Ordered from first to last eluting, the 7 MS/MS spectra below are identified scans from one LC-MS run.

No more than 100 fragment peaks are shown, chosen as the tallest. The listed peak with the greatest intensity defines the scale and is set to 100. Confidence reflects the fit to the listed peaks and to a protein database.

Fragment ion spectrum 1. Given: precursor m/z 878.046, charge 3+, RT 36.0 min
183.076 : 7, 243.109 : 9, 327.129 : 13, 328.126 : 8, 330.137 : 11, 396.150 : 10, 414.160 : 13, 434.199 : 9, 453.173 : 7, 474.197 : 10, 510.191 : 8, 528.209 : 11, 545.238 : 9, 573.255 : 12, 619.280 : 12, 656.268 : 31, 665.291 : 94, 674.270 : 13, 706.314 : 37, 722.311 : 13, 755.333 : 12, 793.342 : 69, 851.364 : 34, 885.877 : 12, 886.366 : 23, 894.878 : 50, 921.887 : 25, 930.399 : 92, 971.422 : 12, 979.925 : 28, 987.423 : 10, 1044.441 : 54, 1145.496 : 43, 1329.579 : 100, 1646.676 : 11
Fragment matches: 434.199 y4, 619.280 y7, 706.314 y8, 793.342 y9, 930.399 y10, 987.423 y11, 1044.441 y12, 1145.496 y13, 573.255 y13++, 1329.579 y15, 665.291 y15++, 722.311 y16++, 851.364 y19++, 894.878 y20++, 979.925 y22++, 674.270 b8, 330.137 y3-NH3, 545.238 y6-NH3, 885.877 y20-H2O++, 886.366 y20-NH3++, 921.887 y21-NH3++, 183.076 b2-H2O, 327.129 b4-H2O, 414.160 b5-H2O, 528.209 b7-H2O, 656.268 b8-H2O, 755.333 b9-H2O, 971.422 b12-NH3, 243.109 GGQ internal
Likeliest peptide: EASGSGGQVASGSNNPSTGGHSSGGASGDR, fairly high, 90%
Calculated mass: 2631.1142 Da
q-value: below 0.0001

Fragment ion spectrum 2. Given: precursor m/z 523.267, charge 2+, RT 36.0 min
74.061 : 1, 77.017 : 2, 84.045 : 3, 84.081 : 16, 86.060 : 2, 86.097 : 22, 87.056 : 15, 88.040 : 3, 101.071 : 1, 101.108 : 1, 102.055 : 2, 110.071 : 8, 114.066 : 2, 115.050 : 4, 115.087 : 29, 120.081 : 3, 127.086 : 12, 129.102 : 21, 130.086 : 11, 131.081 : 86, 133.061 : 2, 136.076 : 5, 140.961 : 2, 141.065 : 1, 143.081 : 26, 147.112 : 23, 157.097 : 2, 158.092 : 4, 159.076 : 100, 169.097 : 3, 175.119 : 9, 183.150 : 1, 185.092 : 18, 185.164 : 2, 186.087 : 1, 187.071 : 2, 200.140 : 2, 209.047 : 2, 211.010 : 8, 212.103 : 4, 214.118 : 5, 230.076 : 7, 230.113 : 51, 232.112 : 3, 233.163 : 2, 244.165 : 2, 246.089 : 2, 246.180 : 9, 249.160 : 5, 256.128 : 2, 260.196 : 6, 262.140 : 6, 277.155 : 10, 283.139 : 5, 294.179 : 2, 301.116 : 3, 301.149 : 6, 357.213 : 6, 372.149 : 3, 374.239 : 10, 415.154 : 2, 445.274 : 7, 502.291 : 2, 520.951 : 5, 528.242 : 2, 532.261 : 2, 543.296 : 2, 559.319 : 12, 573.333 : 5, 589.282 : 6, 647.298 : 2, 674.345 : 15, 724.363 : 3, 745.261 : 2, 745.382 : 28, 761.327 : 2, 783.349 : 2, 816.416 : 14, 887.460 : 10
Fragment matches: 147.112 y1, 260.196 y2, 374.239 y3, 445.274 y4, 559.319 y5, 674.345 y6, 745.382 y7, 816.416 y8, 887.460 y9, 159.076 b2, 230.113 b3, 301.149 b4, 129.102 y1-H2O, 130.086 y1-NH3, 357.213 y3-NH3, 141.065 b2-H2O, 212.103 b3-H2O, 283.139 b4-H2O, 131.081 a2, 115.087 AA-CO internal, 143.081 AA internal, 158.092 NA-CO internal, 186.087 NA internal, 187.071 AD internal, 214.118 AAA internal, 301.116 ADN internal, 372.149 AADN internal, 415.154 DNAN internal, 84.081 immonium K-NH3, 86.097 immonium L/I, 87.056 immonium N, 88.040 immonium D, 101.108 immonium K
Likeliest peptide: SAAAADNANLK, high, 99%
Calculated mass: 1044.5200 Da
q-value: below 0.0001
Probably mixed in: GGDGGDGGWRN/2 at m/z 524.22, with 115.050 b2, 133.061 y1, 230.076 b3, 532.261 y4, 589.282 y5, 761.327 y7

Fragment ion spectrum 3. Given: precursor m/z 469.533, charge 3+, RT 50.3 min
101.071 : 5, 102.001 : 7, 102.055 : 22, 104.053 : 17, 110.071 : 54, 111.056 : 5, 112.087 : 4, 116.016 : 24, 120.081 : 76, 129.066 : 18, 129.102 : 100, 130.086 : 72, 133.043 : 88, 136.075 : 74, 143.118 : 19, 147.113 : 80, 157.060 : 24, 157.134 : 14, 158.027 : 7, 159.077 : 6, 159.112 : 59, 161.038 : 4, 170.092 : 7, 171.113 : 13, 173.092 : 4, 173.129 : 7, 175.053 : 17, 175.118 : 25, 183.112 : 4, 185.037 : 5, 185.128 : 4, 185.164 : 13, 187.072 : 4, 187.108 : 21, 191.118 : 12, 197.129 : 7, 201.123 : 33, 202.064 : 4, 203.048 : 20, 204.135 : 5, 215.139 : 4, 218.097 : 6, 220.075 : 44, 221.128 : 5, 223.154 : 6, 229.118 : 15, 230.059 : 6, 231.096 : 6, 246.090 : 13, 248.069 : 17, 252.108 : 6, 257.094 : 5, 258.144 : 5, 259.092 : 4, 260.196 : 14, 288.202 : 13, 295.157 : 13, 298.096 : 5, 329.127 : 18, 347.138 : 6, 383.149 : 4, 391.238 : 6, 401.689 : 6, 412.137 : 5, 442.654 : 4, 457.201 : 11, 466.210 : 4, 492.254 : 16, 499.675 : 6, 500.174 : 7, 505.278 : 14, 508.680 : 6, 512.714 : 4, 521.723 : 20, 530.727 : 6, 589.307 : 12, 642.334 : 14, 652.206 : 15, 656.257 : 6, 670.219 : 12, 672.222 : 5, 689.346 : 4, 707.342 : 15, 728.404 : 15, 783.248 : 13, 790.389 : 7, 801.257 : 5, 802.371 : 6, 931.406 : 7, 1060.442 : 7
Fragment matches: 147.113 y1, 260.196 y2, 391.238 y3, 505.278 y4, 642.334 y5, 802.371 y6, 401.689 y6++, 931.406 y7, 466.210 y7++, 1060.442 y8, 530.727 y8++, 248.069 b2, 347.138 b3, 508.680 b8++, 129.102 y1-H2O, 130.086 y1-NH3, 457.201 y7-H2O++, 521.723 y8-H2O++, 230.059 b2-H2O, 329.127 b3-H2O, 442.654 b7-H2O++, 499.675 b8-H2O++, 500.174 b8-NH3++, 133.043 a1, 220.075 a2, 383.149 HNM internal, 412.137 C(cam)HN internal, 102.055 immonium E, 104.053 immonium M, 110.071 immonium H
Likeliest peptide: C(cam)SVEEC(cam)HNMIK, high, 99%
Calculated mass: 1405.5788 Da
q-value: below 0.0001

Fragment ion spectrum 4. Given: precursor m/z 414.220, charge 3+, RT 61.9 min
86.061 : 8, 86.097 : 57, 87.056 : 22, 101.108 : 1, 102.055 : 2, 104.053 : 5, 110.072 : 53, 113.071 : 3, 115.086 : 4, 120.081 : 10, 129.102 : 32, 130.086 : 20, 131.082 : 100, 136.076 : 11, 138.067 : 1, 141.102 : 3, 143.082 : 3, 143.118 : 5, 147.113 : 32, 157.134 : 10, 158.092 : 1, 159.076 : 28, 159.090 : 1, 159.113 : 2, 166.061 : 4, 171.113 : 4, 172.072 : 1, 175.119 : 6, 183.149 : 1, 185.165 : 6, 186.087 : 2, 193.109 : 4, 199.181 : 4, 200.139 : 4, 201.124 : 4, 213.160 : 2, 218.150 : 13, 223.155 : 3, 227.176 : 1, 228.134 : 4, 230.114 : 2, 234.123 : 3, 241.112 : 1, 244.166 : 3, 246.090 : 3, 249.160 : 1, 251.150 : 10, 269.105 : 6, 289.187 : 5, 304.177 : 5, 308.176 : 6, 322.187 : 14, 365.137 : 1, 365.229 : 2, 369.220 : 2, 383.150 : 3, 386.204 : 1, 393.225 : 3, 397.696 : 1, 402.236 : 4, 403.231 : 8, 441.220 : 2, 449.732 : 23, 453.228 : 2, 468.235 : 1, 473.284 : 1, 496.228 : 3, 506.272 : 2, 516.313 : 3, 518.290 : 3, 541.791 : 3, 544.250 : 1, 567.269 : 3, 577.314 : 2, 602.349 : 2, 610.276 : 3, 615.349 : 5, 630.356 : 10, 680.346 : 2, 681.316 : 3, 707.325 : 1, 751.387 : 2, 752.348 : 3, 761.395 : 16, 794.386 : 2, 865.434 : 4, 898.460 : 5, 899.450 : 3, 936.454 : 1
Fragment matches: 147.113 y1, 218.150 y2, 289.187 y3, 403.231 y4, 516.313 y5, 630.356 y6, 761.395 y7, 898.460 y8, 449.732 y8++, 506.272 y9++, 541.791 y10++, 577.314 y11++, 159.076 b2, 230.114 b3, 129.102 y1-H2O, 130.086 y1-NH3, 200.139 y2-H2O, 201.124 y2-NH3, 386.204 y4-NH3, 441.220 y8-NH3++, 707.325 b7-H2O, 131.082 a2, 115.086 AA-CO internal, 143.082 AA internal, 158.092 NA-CO internal, 186.087 NA internal, 223.155 LH-CO internal, 228.134 NI internal, 241.112 HM-CO internal, 246.090 MN internal, 251.150 LH internal, 269.105 HM internal, 322.187 ALH internal, 383.150 HMN internal, 393.225 AALH internal, 453.228 ALHM internal, 86.097 immonium L/I, 87.056 immonium N, 101.108 immonium K, 104.053 immonium M, 110.072 immonium H
Likeliest peptide: SAALHMNINAAK, high, 99%
Calculated mass: 1239.6394 Da
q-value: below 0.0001

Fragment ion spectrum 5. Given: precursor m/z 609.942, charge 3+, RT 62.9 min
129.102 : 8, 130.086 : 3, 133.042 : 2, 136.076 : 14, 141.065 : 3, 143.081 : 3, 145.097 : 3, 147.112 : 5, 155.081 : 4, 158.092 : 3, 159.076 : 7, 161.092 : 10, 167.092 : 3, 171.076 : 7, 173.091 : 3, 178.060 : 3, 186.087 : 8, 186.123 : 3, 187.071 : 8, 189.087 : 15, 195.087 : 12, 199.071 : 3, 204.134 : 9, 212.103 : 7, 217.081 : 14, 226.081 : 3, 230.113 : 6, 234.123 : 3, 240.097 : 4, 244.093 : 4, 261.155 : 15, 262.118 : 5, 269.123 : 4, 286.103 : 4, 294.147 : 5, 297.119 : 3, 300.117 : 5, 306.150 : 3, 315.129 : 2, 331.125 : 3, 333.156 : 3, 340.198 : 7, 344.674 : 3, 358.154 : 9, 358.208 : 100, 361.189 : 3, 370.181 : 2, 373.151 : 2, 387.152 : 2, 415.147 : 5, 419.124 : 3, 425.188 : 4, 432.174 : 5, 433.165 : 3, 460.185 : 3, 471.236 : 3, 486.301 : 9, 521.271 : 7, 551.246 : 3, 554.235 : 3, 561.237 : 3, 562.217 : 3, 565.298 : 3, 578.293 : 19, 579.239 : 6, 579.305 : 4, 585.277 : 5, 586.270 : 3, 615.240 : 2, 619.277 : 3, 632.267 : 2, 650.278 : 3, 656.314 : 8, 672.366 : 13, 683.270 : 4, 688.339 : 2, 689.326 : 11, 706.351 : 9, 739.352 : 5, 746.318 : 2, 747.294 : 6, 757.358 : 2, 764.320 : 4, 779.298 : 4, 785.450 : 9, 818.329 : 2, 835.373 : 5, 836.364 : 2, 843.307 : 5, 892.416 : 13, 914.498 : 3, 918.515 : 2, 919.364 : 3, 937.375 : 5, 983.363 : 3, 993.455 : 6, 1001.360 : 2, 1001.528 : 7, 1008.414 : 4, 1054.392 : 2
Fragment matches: 147.112 y1, 204.134 y2, 261.155 y3, 358.208 y4, 521.271 y5, 578.293 y6, 706.351 y7, 892.416 y9, 993.455 y10, 189.087 b2, 432.174 b4, 579.239 b5, 650.278 b6, 764.320 b7, 129.102 y1-H2O, 130.086 y1-NH3, 186.123 y2-H2O, 340.198 y4-H2O, 689.326 y7-NH3, 171.076 b2-H2O, 300.117 b3-H2O, 415.147 b4-NH3, 562.217 b5-NH3, 632.267 b6-H2O, 747.294 b7-NH3, 818.329 b8-NH3, 161.092 a2, 551.246 a5, 141.065 TG-H2O internal, 145.097 AT-CO internal, 155.081 PG internal, 158.092 AN-CO internal, 159.076 TG internal, 173.091 AT internal, 186.087 AN internal, 187.071 GE internal, 199.071 SE-H2O internal, 212.103 PGG internal, 217.081 SE internal, 226.081 EN-H2O internal, 230.113 ATG internal, 234.123 NF-CO internal, 244.093 EN internal, 262.118 NF internal, 297.119 GEQ-H2O internal, 315.129 GEQ internal, 331.125 SEN internal, 333.156 NFA internal, 136.076 immonium Y
Likeliest peptide: TSENFANATGEQGYPGGK, high, 99%
Calculated mass: 1826.8071 Da
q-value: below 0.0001
Probably mixed in: GHYLNATAGTC(cam)EEMM(ox)K/3 at m/z 610.26, with 195.087 b2, 294.147 y2, 358.154 b3, 425.188 y3, 471.236 b4, 585.277 b5, 656.314 b6, 683.270 y5, 757.358 b7, 843.307 y6

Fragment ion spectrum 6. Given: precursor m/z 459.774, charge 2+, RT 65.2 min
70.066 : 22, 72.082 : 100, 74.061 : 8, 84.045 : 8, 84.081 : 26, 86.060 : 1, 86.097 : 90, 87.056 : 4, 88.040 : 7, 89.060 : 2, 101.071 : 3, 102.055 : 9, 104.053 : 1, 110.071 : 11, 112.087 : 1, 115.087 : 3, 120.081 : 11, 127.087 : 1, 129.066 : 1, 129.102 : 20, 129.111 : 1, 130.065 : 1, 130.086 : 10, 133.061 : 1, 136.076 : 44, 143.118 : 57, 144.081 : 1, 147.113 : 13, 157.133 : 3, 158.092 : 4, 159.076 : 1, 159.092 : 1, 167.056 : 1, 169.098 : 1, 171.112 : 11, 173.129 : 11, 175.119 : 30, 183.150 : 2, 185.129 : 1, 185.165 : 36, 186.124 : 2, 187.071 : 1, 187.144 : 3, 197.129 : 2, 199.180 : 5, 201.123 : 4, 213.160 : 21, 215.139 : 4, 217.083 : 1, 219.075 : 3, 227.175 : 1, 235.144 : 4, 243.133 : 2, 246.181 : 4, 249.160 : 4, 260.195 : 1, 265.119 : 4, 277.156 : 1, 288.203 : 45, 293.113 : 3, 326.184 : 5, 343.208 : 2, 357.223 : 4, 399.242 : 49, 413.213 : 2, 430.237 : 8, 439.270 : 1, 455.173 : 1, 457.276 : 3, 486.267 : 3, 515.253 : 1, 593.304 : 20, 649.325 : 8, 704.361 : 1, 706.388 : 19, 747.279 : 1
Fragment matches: 175.119 y1, 343.208 y3, 430.237 y4, 593.304 y5, 706.388 y6, 213.160 b2, 158.092 y1-NH3, 326.184 y3-NH3, 413.213 y4-NH3, 185.165 a2, 169.098 PA internal, 199.180 LI-CO internal, 227.175 LI internal, 249.160 IY-CO internal, 277.156 IY internal, 70.066 immonium P, 72.082 immonium V, 86.097 immonium L/I, 112.087 immonium R-NH3, 136.076 immonium Y
Likeliest peptide: VLIYSPAR, high, 98%
Calculated mass: 917.5335 Da
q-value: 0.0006

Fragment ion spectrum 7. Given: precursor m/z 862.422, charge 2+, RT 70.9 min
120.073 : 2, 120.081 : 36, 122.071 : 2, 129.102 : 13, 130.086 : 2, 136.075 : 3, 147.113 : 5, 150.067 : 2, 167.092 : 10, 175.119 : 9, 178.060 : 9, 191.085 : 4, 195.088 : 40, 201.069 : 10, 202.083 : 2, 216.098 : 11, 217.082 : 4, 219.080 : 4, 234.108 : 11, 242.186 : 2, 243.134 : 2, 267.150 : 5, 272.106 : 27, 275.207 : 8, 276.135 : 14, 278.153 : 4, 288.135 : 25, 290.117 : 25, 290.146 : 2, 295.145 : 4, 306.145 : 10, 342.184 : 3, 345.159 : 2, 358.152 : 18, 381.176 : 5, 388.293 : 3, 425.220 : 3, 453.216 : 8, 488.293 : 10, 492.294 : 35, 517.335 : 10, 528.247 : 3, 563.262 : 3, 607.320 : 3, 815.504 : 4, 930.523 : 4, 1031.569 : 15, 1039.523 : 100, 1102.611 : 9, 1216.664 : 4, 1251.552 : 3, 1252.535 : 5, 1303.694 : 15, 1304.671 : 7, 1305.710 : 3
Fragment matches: 147.113 y1, 275.207 y2, 388.293 y3, 517.335 y4, 815.504 y7, 930.523 y8, 1031.569 y9, 1102.611 y10, 1216.664 y11, 1303.694 y12, 219.080 b2, 290.117 b3, 129.102 y1-H2O, 130.086 y1-NH3, 201.069 b2-H2O, 272.106 b3-H2O, 191.085 a2
Likeliest peptide: MSAMSNATDNAIELKK, high, 99%
Calculated mass: 1722.8281 Da
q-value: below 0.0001

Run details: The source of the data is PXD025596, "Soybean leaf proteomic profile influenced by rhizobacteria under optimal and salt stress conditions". organism=Glycine max. Conditions of this sample: material: leaf; setting: growth chamber, vermiculite; time: 28 days after planting. Protease used: trypsin. MS instrument: Q Exactive HF.